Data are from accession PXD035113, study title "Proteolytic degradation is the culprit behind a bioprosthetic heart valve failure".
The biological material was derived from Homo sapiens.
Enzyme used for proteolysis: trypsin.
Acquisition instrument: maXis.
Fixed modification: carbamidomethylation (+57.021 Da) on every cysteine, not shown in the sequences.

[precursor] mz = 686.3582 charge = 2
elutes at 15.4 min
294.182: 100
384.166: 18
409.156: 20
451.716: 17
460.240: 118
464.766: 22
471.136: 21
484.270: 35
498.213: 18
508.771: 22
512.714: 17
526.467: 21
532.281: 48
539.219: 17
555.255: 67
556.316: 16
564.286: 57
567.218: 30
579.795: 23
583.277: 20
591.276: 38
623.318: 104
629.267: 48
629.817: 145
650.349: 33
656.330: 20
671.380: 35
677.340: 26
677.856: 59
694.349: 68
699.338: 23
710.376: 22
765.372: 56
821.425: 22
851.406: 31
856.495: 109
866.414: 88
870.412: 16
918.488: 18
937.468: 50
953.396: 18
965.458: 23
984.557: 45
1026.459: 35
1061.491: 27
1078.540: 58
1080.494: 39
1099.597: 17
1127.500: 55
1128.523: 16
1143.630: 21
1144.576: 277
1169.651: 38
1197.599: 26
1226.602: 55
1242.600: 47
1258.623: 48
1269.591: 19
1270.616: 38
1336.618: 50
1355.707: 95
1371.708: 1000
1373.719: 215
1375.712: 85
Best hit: INCQGKTYLFK [0.99]
Modifications: only the fixed ones
Chemical formula: C62H98N16O17S
Calculated mass: 1370.7017 Da
Share of listed intensity explained: 49%
Taxon: Homo sapiens
Measured neutral mass: 1370.702 Da
Identified fragments: 294.182: y2 | 484.270: y8-NH3++ | 498.213: b4-H2O | 564.286: y9-NH3++ | 629.817: y10++ | 671.380: y5 | 677.856: parent-NH3++ | 856.495: y7 | 965.458: b8 | 984.557: y8 | 1078.540: b9 | 1144.576: y9 | 1258.623: y10 | 1371.708: parent